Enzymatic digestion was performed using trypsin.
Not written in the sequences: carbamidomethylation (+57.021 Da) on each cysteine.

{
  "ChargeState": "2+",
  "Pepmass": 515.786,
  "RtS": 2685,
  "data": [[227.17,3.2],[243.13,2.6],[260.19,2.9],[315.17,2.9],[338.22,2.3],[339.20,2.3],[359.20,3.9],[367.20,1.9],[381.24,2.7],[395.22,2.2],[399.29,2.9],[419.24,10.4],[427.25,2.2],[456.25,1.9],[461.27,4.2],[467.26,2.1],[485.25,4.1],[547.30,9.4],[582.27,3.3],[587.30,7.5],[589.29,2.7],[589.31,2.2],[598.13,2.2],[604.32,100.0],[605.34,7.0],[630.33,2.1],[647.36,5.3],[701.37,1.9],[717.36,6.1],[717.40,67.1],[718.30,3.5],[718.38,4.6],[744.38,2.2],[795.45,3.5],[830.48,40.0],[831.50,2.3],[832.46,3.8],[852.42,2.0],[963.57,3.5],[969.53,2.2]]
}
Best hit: AELLGQIMR (0.99)
PTMs: none
Molecular formula: C44H79N13O13S
Precursor neutral mass: 1029.557 Da
Stretches of unproven order: A1-E2, I7-R9
Fragment ions:
int. LL 227.17
y6++ 359.20
y3 419.24
b4 427.25
y4 547.30
y5-NH3 587.30
y5 604.32
y6 717.40
y7 830.48